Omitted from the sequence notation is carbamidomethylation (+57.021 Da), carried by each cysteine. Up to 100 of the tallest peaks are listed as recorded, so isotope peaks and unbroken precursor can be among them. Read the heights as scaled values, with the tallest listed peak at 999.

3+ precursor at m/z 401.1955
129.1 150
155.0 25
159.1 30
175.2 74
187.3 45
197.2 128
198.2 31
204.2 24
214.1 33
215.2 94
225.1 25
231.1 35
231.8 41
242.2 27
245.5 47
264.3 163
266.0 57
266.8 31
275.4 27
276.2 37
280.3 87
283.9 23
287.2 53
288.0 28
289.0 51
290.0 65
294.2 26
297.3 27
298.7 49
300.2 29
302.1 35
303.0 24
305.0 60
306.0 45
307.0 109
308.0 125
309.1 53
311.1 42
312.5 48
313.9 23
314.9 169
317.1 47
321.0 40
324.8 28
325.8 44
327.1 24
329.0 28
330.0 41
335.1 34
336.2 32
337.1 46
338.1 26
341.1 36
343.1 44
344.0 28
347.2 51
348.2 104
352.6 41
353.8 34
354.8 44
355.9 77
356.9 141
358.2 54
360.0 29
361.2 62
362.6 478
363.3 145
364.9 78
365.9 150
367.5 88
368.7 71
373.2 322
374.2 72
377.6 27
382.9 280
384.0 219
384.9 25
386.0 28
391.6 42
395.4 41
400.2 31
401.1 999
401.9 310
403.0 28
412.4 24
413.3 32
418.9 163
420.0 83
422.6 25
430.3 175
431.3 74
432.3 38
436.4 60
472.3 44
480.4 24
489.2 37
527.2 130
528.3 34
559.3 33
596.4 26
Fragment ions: 175.2 y1 +R | 276.2 y2 +T | 373.2 y3 +P | 430.3 y4 +G | 527.2 y5 +P | 264.3 y5++ | 215.2 a2 | 395.4 precursor-H2O+++ | 374.2 y3 13C | 528.3 y5 13C
Possible peptides:
1. EIKHS[+79.9663]PGPTR (0.99)
Backbone bonds with an ion: 5 of 9; Taxon: Homo sapiens; Measured neutral mass: 1200.565 Da; Order taken from the database: E1-S5

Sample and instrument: Species of origin: Homo sapiens. Experimental condition: material: fresh frozen brain tissue; clinical group: normal brain. Acquisition was done on Orbitrap Fusion Lumos. Fragment masses are of low resolution, good to about 0.5 m/z.